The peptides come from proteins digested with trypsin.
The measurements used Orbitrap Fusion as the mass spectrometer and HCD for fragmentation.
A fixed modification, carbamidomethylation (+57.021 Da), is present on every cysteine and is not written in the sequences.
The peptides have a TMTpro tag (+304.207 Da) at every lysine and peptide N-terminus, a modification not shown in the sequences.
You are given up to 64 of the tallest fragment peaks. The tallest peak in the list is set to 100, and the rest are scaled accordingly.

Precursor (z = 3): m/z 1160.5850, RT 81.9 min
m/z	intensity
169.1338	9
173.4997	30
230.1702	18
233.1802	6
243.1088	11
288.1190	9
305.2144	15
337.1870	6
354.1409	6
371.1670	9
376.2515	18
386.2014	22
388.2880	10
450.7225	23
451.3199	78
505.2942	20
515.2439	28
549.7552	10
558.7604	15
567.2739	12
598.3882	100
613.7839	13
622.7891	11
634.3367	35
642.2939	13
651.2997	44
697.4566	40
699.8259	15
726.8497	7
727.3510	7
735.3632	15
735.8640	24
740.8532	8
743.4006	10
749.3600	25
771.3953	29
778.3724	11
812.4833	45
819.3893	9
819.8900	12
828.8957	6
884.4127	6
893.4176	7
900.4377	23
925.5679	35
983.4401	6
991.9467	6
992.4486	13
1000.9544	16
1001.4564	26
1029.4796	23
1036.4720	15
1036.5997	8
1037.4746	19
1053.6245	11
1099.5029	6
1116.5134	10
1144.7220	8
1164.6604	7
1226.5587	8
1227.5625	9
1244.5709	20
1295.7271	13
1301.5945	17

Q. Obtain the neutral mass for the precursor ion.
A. Mass (neutral) 3478.733 Da, computed as (m/z − 1.00728) × 3.

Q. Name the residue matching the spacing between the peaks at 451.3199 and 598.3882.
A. The observed gap, 147.0683, agrees with the residue mass of phenylalanine (F), 147.0684.

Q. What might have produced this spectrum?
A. {"AEEHEESQGPVGTETDAINQQLDVFK": "99%"}

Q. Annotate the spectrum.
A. 243.11 internal NQ, 288.12 internal GTE, 305.21 intact tag, 371.17 internal NQQ, 376.25 b1, 386.20 b4^2, 450.72 b5^2, 451.32 y1, 505.29 b2, 515.24 b6^2, 549.76 b7-H2O^2, 558.76 b7^2, 598.39 y2, 613.78 b8-H2O^2, 622.79 b8^2, 634.34 b3, 642.29 b9-H2O^2, 651.30 b9^2, 697.46 y3, 699.83 b10^2, 740.85 b11-NH3^2, 743.40 a4, 749.36 b11^2, 771.40 b4, 812.48 y4, 819.39 b13-H2O^2, 819.89 b13-H2O^2+i, 900.44 b5, 925.57 y5, 991.95 b16-H2O^2, 992.45 b16-NH3^2, 1000.95 b16^2, 1001.46 b16^2+i, 1029.48 b6, 1036.47 b17^2, 1036.60 y6-NH3, 1053.62 y6, 1116.51 b7, 1164.66 y7-NH3, 1226.56 b8-H2O, 1227.56 b8-H2O+i, 1244.57 b8, 1295.73 y8, 1301.59 b9

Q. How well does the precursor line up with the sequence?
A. Calculation gives m/z 1160.5856, hence an error of -0.5 ppm.

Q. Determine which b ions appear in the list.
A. b1, b2, b3, b4, b5, b6, b7, b8, b9, b10, b11, b16 and b17.

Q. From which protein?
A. Dystonin (Dst, A0A8I5ZQD4), residues 5393 to 5418; the same sequence is also encoded elsewhere (other genes: 1).

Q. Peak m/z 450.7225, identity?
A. The ion b5^2 accounts for m/z 450.7225: the first 5 residues (AEEHE), charge 2+.